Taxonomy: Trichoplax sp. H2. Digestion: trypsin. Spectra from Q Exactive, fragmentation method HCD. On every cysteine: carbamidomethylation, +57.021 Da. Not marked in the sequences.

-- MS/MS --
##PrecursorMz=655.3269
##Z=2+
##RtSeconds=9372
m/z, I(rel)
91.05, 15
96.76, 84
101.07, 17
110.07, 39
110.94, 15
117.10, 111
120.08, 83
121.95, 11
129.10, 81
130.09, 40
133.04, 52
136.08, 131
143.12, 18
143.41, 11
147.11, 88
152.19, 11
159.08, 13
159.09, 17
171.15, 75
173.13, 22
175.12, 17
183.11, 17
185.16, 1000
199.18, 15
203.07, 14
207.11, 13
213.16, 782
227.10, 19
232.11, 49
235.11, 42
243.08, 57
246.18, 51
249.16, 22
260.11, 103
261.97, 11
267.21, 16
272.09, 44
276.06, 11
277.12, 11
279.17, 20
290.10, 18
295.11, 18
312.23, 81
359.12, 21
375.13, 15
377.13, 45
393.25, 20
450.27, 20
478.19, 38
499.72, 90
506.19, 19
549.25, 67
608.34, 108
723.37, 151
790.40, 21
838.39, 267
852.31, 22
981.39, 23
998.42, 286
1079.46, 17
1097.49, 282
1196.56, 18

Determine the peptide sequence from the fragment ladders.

Precursor (2+) at m/z 655.3269: neutral mass 1308.639 Da.

y ions, from the C-terminus, starting at water plus a proton (19.018):
y1 147.11: +128.09 = K
y2 246.18: +99.07 = V
y3 393.25: +147.07 = F
y4 450.27: +57.02 = G
y6 608.34: +158.07 = tentatively A + S, or G + T, order unknown
y7 723.37: +115.03 = tentatively D
y8 838.39: +115.02 = D
y9 998.42: +160.03 = C(+57.02)
y10 1097.49: +99.07 = V
y11 1196.56: +99.07 = V
From the last y ion to the whole peptide (MH+): 113.09 = L/I

The b series is read from the N-terminus and starts from a proton (1.007):
b2 213.16: +212.15 = tentatively L/I + V, order unknown
b3 312.23: +99.07 = V

Result: LVVCD(115.03 Da)(158.07 Da)GFVK, incomplete where a mass is shown. Read L as L or I.

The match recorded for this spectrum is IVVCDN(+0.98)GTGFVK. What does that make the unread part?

Gap 115.03 -> N(+0.98) (115.027)
Gap 158.07 -> GT (158.069)
The whole peptide comes to 1308.638 Da, against 1308.639 measured.

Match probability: 99%
Matched peaks: immonium F 120.08, y1-H2O 129.10, y1-NH3 130.09, immonium C(cam) 133.04, y1 147.11, GT internal 159.08, a2 185.16, b2 213.16, VC-CO internal 232.11, y2 246.18, VC internal 260.11, CD internal 276.06, b3 312.23, VCD internal 375.13, y3 393.25, y4 450.27, y9^2 499.72, y10^2 549.25, y6 608.34, y7 723.37, y8 838.39, y9-NH3 981.39, y9 998.42, y10 1097.49, y11 1196.56